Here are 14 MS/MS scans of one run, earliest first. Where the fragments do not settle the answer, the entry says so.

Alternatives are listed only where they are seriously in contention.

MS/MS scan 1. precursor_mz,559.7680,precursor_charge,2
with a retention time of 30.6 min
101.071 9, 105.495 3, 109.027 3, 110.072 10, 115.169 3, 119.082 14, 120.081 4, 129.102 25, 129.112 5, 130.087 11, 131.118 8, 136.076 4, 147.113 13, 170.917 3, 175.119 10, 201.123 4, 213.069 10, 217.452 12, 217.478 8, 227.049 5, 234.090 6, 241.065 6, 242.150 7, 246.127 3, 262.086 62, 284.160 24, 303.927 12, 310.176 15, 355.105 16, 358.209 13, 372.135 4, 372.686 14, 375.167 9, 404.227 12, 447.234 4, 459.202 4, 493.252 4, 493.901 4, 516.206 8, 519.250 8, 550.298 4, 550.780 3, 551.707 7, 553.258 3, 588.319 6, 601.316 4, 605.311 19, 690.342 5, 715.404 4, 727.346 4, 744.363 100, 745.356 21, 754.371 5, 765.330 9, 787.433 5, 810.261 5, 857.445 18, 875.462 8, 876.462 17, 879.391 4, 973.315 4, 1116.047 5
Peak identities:
ion	m/z
y1	175.119
y3	404.227
y4	519.250
y6	744.363
y6(2+)	372.686
y7	857.445
b2	262.086
b3	375.167
y6-17	727.346
a2	234.090
immonium Q	101.071
immonium R	129.112
Call: TC[Carbamidomethyl]IPQN[Deamidated]QTR
Confidence in the match: 0.98
Modifications: carbamidomethylation on C2 and deamidation on N6
Calculated monoisotopic mass: 1117.5186 Da
Matched intensity: 39%
Cleavages seen: 5 of 8
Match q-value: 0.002
Protein: Mucin-2 (Muc2, Q80Z19)
Residues: 4460-4468
Organism: Mus musculus
Order taken from the database: T1-C2, P4-Q5, Q7-T8

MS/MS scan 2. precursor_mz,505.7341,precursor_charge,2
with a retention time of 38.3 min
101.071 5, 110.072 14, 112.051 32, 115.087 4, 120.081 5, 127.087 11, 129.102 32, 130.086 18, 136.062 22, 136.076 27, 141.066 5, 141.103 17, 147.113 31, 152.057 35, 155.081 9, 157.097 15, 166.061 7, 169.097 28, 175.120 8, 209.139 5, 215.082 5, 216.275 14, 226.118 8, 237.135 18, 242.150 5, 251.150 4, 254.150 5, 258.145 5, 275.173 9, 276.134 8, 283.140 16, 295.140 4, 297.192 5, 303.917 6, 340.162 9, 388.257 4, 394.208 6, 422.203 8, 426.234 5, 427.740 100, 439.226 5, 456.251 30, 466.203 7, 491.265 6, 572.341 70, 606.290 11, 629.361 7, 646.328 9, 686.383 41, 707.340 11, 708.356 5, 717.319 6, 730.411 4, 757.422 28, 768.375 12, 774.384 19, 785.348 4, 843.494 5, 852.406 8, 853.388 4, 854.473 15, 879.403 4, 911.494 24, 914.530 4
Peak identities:
ion	m/z
y1	147.113
y4	491.265
y5	606.290
y6	707.340
b2	141.066
y1-18	129.102
y1-17	130.086
y5-17(2+)	295.140
a3	276.134
immonium Y	136.076
Call: GT[Dehydrated]YTDC[Carbamidomethyl]AIK
Confidence in the match: 0.35

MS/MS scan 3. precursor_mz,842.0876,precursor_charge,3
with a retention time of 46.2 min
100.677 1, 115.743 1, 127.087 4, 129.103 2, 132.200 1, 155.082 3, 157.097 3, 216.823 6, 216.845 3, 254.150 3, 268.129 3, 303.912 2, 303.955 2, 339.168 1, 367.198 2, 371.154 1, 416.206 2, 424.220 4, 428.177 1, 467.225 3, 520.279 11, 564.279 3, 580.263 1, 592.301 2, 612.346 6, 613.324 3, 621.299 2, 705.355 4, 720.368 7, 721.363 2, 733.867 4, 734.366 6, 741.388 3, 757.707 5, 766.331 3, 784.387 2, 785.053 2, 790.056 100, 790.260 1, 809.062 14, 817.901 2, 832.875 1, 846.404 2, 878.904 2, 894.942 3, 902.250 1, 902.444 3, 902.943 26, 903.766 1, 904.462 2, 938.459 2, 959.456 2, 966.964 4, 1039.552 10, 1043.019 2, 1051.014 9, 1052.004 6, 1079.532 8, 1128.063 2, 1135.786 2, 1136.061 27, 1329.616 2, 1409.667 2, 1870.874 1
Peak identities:
ion	m/z
y6	612.346
y7	741.388
y10	1039.552
y10(2+)	520.279
y14(2+)	705.355
y15(2+)	733.867
y17(2+)	817.901
y19(2+)	902.943
y20(2+)	938.459
y21(2+)	966.964
y23(2+)	1051.014
y24(2+)	1079.532
y25(2+)	1136.061
y25(3+)	757.707
y26(3+)	790.056
y27(3+)	809.062
b2	157.097
b3	254.150
b4	367.198
b5	424.220
b7	592.301
b9	720.368
a2	129.103
internal GP-28	127.087
internal GP	155.082
internal GPP[Oxidation]	268.129
internal P[Oxidation]GPA	339.168
internal P[Oxidation]AGE	371.154
internal P[Oxidation]GPAGA	467.225
y15(2+) iso1	734.366
Call: VGPP[Oxidation]GPAGAP[Oxidation]GPAGP[Oxidation]AGEP[Oxidation]GKEGPP[Oxidation]GLR
Confidence in the match: 0.70

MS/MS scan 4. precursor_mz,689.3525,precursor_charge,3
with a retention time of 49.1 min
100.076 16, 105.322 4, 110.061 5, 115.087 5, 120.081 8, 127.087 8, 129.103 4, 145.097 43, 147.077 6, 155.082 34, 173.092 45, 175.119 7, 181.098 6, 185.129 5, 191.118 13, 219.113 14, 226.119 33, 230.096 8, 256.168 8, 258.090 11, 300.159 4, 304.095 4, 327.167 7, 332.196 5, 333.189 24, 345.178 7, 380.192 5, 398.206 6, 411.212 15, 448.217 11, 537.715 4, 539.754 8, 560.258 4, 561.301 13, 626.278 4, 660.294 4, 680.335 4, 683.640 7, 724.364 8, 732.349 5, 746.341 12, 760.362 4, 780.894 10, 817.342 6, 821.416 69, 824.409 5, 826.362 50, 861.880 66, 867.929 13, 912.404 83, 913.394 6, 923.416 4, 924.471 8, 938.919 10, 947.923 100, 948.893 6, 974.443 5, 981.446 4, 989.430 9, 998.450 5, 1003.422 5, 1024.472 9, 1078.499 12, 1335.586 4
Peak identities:
ion	m/z
y1	147.077
y14(2+)	780.894
y15(2+)	824.409
y17(2+)	924.471
b2	219.113
b3	332.196
b7	732.349
b16(2+)	867.929
a2	191.118
immonium F	120.081
Call: AFLSSPEHVNRPINGN[Deamidated]GKQ
Confidence in the match: 0.35
Competing matches: AFLSSPEHVNRPIN[Deamidated]GNGKQ, probability 0.30; AFLSSPEHVN[Deamidated]RPINGNGKQ, probability 0.05
Positional isomers that this scan does not fully resolve.

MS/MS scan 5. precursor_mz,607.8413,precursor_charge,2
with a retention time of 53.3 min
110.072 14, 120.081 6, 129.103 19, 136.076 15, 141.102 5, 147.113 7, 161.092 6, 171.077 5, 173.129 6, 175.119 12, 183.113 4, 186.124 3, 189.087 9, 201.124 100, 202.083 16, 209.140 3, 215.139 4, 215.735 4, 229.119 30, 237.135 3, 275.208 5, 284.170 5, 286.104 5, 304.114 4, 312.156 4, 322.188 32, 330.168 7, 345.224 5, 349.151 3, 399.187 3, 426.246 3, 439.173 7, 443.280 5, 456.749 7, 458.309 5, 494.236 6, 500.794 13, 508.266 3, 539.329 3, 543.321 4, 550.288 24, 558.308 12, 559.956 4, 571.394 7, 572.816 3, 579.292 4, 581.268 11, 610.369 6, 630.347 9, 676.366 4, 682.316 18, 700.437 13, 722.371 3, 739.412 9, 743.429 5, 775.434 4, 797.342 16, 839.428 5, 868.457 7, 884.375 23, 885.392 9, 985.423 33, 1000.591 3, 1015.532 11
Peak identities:
ion	m/z
y1	175.119
y3	345.224
y4	458.309
y5	571.394
y6	700.437
y8(2+)	443.280
y9(2+)	500.794
y10(2+)	558.308
Call: VDN[Deamidated]GKELIAVR
Confidence in the match: 0.90
Modifications: deamidation on N3
Calculated monoisotopic mass: 1213.6667 Da
Matched intensity: 11%
Cleavages seen: 8 of 10
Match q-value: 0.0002
Protein: Fatty acid-binding protein, intestinal (Fabp2, P55050)
Residues: 97-107
Organism: Mus musculus
Order taken from the database: G4-K5, A9-V10

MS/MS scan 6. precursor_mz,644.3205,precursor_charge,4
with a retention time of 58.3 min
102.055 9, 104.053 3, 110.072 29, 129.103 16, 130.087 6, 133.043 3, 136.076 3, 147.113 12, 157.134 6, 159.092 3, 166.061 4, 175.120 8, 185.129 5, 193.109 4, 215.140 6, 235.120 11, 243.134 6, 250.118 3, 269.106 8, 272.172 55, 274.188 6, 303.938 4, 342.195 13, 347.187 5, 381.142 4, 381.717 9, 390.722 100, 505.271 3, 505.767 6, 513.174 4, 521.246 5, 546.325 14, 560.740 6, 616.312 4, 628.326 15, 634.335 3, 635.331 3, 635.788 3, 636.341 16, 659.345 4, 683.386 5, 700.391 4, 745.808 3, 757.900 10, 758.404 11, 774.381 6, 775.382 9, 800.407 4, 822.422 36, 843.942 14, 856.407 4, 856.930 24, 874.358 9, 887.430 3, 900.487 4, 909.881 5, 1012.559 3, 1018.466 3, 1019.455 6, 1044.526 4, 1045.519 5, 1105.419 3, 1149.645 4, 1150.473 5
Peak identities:
ion	m/z
y1	147.113
y5	546.325
y6	683.386
y6(2+)	342.195
y7(2+)	390.722
b7	800.407
b9	1012.559
b12(2+)	700.391
b13(2+)	757.900
b14(2+)	822.422
y1-18	129.103
y1-17	130.087
y7-18(2+)	381.717
y11-18(2+)	635.788
b11-17(2+)	635.331
internal AL-28	157.134
internal AL	185.129
internal PH	235.120
internal PHSQA	521.246
internal PHSQAL	634.335
immonium E	102.055
immonium M	104.053
immonium H	110.072
b13(2+) iso1	758.404
Call: TSNRPLMVIHHLDEC[Trioxidation]PHSQALK
Confidence in the match: 0.40

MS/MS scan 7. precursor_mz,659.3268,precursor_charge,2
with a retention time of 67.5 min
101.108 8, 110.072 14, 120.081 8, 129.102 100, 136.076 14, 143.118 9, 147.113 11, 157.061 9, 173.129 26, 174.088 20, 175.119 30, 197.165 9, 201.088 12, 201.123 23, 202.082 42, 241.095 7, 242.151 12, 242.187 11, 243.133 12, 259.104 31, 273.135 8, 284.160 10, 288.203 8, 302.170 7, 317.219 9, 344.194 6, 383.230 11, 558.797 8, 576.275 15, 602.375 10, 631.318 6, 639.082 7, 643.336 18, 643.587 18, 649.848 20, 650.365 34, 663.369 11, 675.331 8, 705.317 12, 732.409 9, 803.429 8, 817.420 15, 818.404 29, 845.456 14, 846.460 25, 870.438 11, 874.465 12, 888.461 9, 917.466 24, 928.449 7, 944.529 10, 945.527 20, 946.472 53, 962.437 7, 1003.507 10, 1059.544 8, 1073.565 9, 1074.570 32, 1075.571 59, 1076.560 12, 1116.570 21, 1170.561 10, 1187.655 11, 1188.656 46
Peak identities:
ion	m/z
y1	147.113
y3	317.219
y8	817.420
y9	946.472
y10	1059.544
y11	1116.570
b2	202.082
b3	259.104
y1-18	129.102
y2-18	242.187
y9-18	928.449
b3-18	241.095
a2	174.088
immonium K	101.108
immonium F	120.081
Call: NSGIEN[Ammonia-loss]GAFQGLK
Confidence in the match: 0.40
Competing matches: NSGIENGAFQ[Ammonia-loss]GLK, probability 0.30
Positional isomers that this scan does not fully resolve.

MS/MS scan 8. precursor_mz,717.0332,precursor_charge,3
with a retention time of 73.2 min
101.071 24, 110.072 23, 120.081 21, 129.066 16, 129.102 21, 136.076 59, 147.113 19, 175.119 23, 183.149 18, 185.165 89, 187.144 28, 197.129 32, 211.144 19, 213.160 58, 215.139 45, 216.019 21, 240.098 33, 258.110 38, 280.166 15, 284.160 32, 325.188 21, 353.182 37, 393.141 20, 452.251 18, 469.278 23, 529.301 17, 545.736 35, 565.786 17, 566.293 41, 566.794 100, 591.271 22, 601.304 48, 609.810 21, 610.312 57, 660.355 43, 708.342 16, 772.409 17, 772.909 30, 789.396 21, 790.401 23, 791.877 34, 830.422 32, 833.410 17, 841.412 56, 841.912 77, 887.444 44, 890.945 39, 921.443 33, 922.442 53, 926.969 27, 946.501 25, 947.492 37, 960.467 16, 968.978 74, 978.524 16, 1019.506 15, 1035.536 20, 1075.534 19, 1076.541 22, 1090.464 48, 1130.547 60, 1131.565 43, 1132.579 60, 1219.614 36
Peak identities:
ion	m/z
y1	175.119
y9	1076.541
y14(2+)	772.909
y15(2+)	830.422
y16(2+)	887.444
y17(2+)	968.978
b2	213.160
y17-17(2+)	960.467
a2	185.165
immonium Q	101.071
immonium Y	136.076
Call: VLYNDLGAQVTEGKQ[Deamidated]DLER
Confidence in the match: 0.45
Competing matches: VLYNDLGAQ[Deamidated]VTEGKQDLER, probability 0.30; VLYN[Deamidated]DLGAQVTEGKQDLER, probability 0.05
Positional isomers that this scan does not fully resolve.

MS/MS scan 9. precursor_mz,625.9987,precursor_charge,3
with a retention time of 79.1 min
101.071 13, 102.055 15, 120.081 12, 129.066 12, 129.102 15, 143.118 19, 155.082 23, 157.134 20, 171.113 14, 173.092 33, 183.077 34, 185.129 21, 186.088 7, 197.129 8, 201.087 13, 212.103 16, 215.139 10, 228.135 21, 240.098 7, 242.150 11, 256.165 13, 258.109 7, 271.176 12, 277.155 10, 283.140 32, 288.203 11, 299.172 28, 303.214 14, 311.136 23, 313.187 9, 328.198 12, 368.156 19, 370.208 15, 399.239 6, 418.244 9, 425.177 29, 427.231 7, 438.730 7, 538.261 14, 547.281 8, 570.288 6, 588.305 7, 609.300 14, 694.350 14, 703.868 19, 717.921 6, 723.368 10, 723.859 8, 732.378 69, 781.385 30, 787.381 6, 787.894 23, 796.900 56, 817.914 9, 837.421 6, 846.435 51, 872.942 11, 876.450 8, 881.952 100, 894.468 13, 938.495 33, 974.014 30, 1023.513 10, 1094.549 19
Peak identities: no assignments
Call: no peptide assigned

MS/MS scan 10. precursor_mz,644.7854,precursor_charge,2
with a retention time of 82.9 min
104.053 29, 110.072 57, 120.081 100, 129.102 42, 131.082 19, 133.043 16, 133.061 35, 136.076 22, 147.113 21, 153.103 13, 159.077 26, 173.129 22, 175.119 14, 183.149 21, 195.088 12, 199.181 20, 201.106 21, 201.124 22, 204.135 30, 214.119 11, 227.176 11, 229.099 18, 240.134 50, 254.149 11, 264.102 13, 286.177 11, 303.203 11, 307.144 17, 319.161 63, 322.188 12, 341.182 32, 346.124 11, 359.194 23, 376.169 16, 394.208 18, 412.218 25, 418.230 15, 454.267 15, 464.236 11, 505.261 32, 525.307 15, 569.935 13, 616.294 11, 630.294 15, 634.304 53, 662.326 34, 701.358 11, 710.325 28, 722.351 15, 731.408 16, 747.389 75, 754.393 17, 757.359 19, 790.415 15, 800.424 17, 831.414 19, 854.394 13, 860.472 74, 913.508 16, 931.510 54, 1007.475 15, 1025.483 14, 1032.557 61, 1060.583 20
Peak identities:
ion	m/z
y1	133.061
y2	264.102
b2	195.088
b6	710.325
b9	1025.483
immonium M	104.053
immonium H	110.072
Call: HGTDLWIDSMN
Confidence in the match: 0.40

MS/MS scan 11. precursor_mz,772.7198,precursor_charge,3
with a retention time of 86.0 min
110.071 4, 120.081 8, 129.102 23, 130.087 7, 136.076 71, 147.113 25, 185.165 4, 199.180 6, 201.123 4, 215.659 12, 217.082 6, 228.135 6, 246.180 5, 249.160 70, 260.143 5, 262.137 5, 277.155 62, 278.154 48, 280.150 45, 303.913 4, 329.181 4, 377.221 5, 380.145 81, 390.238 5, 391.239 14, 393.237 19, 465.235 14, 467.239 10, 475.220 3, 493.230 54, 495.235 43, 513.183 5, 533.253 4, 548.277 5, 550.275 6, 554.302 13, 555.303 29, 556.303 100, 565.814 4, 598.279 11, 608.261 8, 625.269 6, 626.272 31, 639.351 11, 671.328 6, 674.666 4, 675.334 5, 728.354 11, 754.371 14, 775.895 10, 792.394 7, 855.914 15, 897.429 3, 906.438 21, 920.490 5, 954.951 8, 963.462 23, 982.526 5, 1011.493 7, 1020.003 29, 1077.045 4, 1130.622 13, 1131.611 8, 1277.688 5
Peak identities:
ion	m/z
y1	147.113
y2	246.180
y3	377.221
y7	792.394
y8	920.490
y10	1130.622
y10(2+)	565.814
y11	1277.688
y11(2+)	639.351
y14(2+)	775.895
y15(2+)	855.914
y16(2+)	906.438
y17(2+)	963.462
y18(2+)	1020.003
b2	277.155
b3	390.238
y1-18	129.102
y1-17	130.087
y5-18(2+)	280.150
y16-18(2+)	897.429
y17-17(2+)	954.951
y18-17(2+)	1011.493
a2	249.160
internal TD	217.082
internal LN	228.135
internal LNT	329.181
immonium F	120.081
immonium Y	136.076
Call: YLLNTC[Carbamidomethyl]GTDFPIKTNAEMVK at M+1
Confidence in the match: 0.99
Modifications: carbamidomethylation on C6
Calculated monoisotopic mass: 2314.1337 Da
Matched intensity: 45%
Cleavages seen: 12 of 19
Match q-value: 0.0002
Protein: Beta-1,3-galactosyl-O-glycosyl-glycoprotein beta-1,6-N-acetylglucosaminyltransferase 3 (Gcnt3, Q5JCT0)
Residues: 222-241
Organism: Mus musculus
Order taken from the database: Y1-L2, G7-D9, P11-I12, T14-E17

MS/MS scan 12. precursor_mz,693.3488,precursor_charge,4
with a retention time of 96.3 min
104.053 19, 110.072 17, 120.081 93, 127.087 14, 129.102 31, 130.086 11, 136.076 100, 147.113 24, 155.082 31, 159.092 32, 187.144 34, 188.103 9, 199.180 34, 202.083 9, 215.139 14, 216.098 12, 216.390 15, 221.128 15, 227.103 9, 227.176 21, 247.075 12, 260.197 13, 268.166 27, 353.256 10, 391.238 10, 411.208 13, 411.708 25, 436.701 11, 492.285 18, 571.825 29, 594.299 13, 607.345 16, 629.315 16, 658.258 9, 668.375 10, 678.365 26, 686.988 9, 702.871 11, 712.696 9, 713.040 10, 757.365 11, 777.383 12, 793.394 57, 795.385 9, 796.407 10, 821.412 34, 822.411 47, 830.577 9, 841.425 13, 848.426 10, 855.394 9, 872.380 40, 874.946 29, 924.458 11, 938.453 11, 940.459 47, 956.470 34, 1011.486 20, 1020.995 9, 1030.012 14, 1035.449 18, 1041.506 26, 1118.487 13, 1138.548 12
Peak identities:
ion	m/z
y1	147.113
y6	668.375
y12(2+)	702.871
y15(2+)	874.946
y16(2+)	956.470
y17(2+)	1030.012
b2	155.082
b3	268.166
y1-18	129.102
y1-17	130.086
y17-18(2+)	1020.995
a2	127.087
immonium H	110.072
immonium F	120.081
immonium Y	136.076
immonium W	159.092
Call: GPLINSEFYTGWLDHWGKPHSTVK at M+1
Confidence in the match: 0.45
Competing matches: GPLIN[Deamidated]SEFYTGWLDHWGKPHSTVK, probability 0.35
A deamidated peptide is hard to tell from a heavier isotope of the unmodified one.

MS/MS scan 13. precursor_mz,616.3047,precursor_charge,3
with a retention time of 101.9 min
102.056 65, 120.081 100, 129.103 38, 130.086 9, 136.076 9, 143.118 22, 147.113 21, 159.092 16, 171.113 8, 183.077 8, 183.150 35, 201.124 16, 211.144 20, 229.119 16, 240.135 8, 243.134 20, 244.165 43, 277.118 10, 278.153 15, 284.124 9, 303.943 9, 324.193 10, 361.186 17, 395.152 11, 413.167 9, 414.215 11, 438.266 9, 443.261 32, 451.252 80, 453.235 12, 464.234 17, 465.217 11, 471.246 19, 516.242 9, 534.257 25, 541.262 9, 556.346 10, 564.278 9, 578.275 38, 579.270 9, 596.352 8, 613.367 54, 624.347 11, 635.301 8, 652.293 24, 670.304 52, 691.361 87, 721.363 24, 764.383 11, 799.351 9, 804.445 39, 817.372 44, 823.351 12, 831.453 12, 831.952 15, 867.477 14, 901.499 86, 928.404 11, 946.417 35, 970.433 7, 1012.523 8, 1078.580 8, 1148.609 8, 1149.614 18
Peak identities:
ion	m/z
y1	147.113
y2	278.153
y3	464.234
y4	578.275
y5	691.361
y6	804.445
y7	901.499
y7(2+)	451.252
b6	670.304
b7	817.372
b8	946.417
y1-18	129.103
y1-17	130.086
y8-18	1012.523
y12-18(2+)	764.383
b2-18	183.077
b3-18	284.124
b4-18	413.167
b5-18	541.262
b6-18	652.293
b8-18	928.404
a1	102.056
internal PL-28	183.150
internal PL	211.144
internal KE[Dehydrated]	240.135
internal FE	277.118
internal LNW	414.215
internal EKE[Dehydrated]F	516.242
internal PLLNW	624.347
immonium F	120.081
immonium W	159.092
Call: EATEKE[Dehydrated]FEPLLNWMK
Confidence in the match: 0.30
Competing matches: EATE[Dehydrated]KEFEPLLNWMK, probability 0.20; EAT[Dehydrated]EKEFEPLLNWMK, probability 0.20; E[Dehydrated]ATEKEFEPLLNWMK, probability 0.15
Positional isomers that this scan does not fully resolve.
Protein: Endoplasmin (Hsp90b1, P08113)
Residues: 609-623
Organism: Mus musculus

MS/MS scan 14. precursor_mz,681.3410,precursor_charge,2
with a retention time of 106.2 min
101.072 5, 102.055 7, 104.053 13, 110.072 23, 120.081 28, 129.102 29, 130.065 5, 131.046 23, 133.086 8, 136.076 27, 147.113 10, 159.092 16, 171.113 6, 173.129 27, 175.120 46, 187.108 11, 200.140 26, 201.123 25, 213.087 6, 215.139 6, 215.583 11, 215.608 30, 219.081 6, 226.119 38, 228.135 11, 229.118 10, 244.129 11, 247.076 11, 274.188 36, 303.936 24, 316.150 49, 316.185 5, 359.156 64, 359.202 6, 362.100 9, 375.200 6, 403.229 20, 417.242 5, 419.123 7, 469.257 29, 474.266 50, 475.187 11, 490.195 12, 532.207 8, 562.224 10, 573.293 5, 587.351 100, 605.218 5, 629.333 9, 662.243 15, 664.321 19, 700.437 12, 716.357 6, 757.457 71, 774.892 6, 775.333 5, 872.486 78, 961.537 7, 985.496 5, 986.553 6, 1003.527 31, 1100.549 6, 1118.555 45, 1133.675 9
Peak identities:
ion	m/z
y1	175.120
y2	274.188
y3	403.229
y4	474.266
y5	587.351
y6	700.437
y7	757.457
y8	872.486
y9	1003.527
y10	1118.555
b1	131.046
b2	244.129
b3	359.156
b4	490.195
b5	605.218
b6	662.243
b7	775.333
y10-18	1100.549
b2-18	226.119
internal GI	171.113
internal LD-28	201.123
internal DM-28	219.081
internal LD	229.118
internal DM	247.076
internal DMD	362.100
internal DMDG	419.123
internal LDMD	475.187
immonium E	102.055
immonium M	104.053
Call: [Carbamyl]-SLDMDGIIAEVR
Confidence in the match: 0.90
Modifications: carbamylation on the N-terminus
Calculated monoisotopic mass: 1360.6657 Da
Matched intensity: 61%
Cleavages seen: 11 of 11
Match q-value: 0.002
Protein: Keratin, type II cytoskeletal 8 (Krt8, P11679)
Residues: 259-270
Organism: Mus musculus
Order taken from the database: none

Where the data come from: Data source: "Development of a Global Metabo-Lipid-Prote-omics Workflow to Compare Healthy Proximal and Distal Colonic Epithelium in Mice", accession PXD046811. Sample: Mus musculus. Proximal and distal colonic epithelium of healthy wild-type mice were compared using a combined metabolomics, lipidomics and proteomics workflow. Each colon region was sampled from four mice in three biopsies each. The proteomics data are label-free. Experimental condition: genotype: wild type; health: healthy. Proteins were digested with trypsin. The peptide ions were fragmented by HCD; the mass spectrometer was Q Exactive HF-X.